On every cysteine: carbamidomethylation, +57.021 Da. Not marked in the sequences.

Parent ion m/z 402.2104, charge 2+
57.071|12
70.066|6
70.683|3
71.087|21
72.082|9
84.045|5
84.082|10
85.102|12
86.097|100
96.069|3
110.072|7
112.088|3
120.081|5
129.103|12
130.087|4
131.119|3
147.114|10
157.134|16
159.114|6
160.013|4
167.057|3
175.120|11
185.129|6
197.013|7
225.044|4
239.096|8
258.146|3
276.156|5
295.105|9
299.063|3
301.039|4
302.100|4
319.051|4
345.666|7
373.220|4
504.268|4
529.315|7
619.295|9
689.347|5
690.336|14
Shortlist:
1. LADDLEK: 99%
Mods: none
Chemical formula: C34H58N8O14
Calculated monoisotopic mass: 802.4072 Da
Error: -1.2 ppm
Explained intensity: 56%
Bond coverage: 5 of 6
Neutral mass: 802.406 Da
Residues the ladder does not order: D4-L5
Peaks accounted for:
- immonium E-H2O, 84.045
- immonium K-NH3, 84.082
- immonium L/I, 86.097
- y1-H2O, 129.103
- y1-NH3, 130.087
- y1, 147.114
- a2, 157.134
- b2, 185.129
- y2-H2O, 258.146
- y2, 276.156
- int(ADD), 302.100
- y6 2+, 345.666
- y4, 504.268
- y5, 619.295
- y6, 690.336

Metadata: The digest was prepared with trypsin. The instrument used was Q Exactive.